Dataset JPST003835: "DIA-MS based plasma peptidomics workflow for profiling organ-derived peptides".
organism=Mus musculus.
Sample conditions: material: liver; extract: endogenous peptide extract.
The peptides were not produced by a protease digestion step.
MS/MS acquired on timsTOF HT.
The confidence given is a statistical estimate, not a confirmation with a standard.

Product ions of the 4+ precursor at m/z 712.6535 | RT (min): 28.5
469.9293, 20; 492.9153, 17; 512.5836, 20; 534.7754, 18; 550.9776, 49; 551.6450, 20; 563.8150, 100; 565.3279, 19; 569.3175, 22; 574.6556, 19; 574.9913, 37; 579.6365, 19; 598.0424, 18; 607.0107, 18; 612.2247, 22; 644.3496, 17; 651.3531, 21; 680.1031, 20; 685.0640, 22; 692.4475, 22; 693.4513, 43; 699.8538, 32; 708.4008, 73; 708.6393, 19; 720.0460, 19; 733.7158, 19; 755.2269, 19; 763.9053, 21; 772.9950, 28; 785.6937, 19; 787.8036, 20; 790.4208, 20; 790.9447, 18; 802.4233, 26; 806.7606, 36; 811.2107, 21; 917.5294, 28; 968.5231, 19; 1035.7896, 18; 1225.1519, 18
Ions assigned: 563.8150 [y9^2], 708.4008 [precursor-NH3^4], 550.9776 [b14^3], 574.9913 [b15^3+i], 692.4475 [y5], 651.3531 [b11-H2O^2], 574.6556 [b15^3], 607.0107 [b16^3]
Likeliest peptide: AIRHLRERGTEFLAAPSSYYKLLR [toss-up, 60%]